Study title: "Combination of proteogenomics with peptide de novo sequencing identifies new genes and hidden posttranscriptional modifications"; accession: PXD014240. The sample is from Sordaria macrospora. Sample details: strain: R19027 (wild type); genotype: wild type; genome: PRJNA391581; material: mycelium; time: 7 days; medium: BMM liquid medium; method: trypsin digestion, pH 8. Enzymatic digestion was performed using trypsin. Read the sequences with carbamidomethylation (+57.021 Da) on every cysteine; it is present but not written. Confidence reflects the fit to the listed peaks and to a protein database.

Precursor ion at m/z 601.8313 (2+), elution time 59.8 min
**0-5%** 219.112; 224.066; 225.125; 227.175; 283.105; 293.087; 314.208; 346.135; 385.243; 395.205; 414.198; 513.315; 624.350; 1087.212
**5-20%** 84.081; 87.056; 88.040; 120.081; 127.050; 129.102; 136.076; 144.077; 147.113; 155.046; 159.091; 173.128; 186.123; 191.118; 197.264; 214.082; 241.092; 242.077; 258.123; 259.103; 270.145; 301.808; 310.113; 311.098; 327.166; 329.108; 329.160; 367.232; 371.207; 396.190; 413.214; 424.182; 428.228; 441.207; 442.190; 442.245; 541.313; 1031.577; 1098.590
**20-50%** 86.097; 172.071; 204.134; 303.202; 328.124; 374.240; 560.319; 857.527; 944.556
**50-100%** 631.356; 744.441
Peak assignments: 147.113 is y_1+, 204.134 is y_2+, 303.202 is y_3+, 374.240 is y_4+, 560.319 is y_5+, 631.356 is y_6+, 744.441 is y_7+, 857.527 is y_8+, 944.556 is y_9+, 172.071 is b_2+, 259.103 is b_3+, 346.135 is b_4+, 129.102 is y_1-H2O+, 186.123 is y_2-H2O+, 155.046 is b_2-NH3+, 241.092 is b_3-H2O+, 242.077 is b_3-NH3+, 328.124 is b_4-H2O+, 329.108 is b_4-NH3+, 441.207 is b_5-H2O+, 442.190 is b_5-NH3+, 87.056 is a_1+, 144.077 is a_2+, 227.175 is internal-II, 258.123 is internal-AW, 314.208 is internal-SII, 329.160 is internal-AWA, 371.207 is internal-IAW, 385.243 is internal-SIIA, 428.228 is internal-AWAV, 442.245 is internal-IAWA, 84.081 is immonium K-NH3, 86.097 is immonium L/I, 159.091 is immonium W
Assignment: NGSSIIAWAVGK [very high, 99%]
Chemical formula: C54H87N15O16
Precursor mass error: +2.1 ppm
Bonds covered: 10 of 11
Protein match: Vacuolar aminopeptidase 1 (SMACR_04402, A0A8S8ZKZ4)
Position in protein: 115-126
Order not fixed by the main ion series: N1-G2